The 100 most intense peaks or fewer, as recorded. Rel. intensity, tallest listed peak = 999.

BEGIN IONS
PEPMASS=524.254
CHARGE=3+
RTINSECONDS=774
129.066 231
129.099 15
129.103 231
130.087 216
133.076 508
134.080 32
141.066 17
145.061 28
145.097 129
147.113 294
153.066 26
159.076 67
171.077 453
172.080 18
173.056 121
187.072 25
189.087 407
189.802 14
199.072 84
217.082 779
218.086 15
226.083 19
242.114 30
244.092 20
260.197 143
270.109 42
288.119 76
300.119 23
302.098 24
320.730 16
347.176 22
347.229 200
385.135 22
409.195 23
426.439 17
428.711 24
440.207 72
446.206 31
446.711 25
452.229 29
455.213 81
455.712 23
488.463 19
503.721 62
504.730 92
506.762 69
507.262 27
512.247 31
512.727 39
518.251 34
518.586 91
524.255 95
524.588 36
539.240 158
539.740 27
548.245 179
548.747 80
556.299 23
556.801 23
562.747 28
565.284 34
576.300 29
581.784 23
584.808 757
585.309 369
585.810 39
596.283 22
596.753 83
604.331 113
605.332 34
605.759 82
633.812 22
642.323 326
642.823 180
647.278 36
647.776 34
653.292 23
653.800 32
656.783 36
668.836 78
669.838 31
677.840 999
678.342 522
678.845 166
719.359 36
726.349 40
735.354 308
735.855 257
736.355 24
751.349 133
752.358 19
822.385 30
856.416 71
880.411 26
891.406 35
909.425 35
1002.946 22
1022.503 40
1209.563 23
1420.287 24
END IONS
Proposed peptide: TDADGVRHDGAESLK
How sure: 0.99
Modifications: none | Elemental formula: C63H103N21O26 | Calculated monoisotopic mass: 1569.7383 Da | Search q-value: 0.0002 | Protein match: Adenylyl-sulfate reductase subunit alpha (THSYN_16400, A0A2K8UBE1) | Location: 128-142 | Precursor neutral mass: 1569.740 Da
Marked peaks:
129.066,int(GA)
129.103,y1-H2O
130.087,y1-NH3
145.061,int(DG-CO)
147.113,y1
159.076,int(DA-CO)
173.056,int(DG)
187.072,int(DA)
189.087,a2
199.072,b2-H2O
217.082,b2
218.086,b2+i
244.092,int(ADG)
260.197,y2
270.109,b3-H2O
288.119,b3
302.098,int(DAD)
347.229,y3
385.135,b4-H2O
409.195,int(RHD)
428.711,y8(2+)
452.229,y13(3+)
503.721,b10-H2O(2+)
506.762,y9(2+)
507.262,y9(2+)+i
512.727,b10(2+)
518.251,precursor-H2O(3+)
524.255,precursor(3+)
524.588,precursor(3+)+i
539.240,b11-H2O(2+)
539.740,b11-H2O(2+)+i
548.245,b11(2+)
548.747,b11(2+)+i
556.299,y10(2+)
556.801,y10(2+)+i
576.300,y11-NH3(2+)
584.808,y11(2+)
585.309,y11(2+)+i
585.810,y11(2+)+2i
604.331,y6
605.332,y6+i
633.812,y12-NH3(2+)
642.323,y12(2+)
642.823,y12(2+)+i
647.278,b13-H2O(2+)
647.776,b13-H2O(2+)+i
668.836,y13-H2O(2+)
677.840,y13(2+)
678.342,y13(2+)+i
678.845,y13(2+)+2i
719.359,y7
726.349,y14-H2O(2+)
735.354,y14(2+)
735.855,y14(2+)+i
736.355,y14(2+)+2i
856.416,y8

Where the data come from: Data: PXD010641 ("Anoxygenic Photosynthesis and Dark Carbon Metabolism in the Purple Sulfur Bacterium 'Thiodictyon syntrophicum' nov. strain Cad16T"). Origin (species): Candidatus Thiodictyon syntrophicum str. Cad16. The sample: strain: Cad16T; genome: GCA_002813775.1; material: cells from in situ dialysis bag culture; medium: autotrophic Pfennig's medium II; setting: Lake Cadagno chemocline, in situ. Cleaved with trypsin. Fragmentation was carried out by HCD, with Q Exactive as the instrument.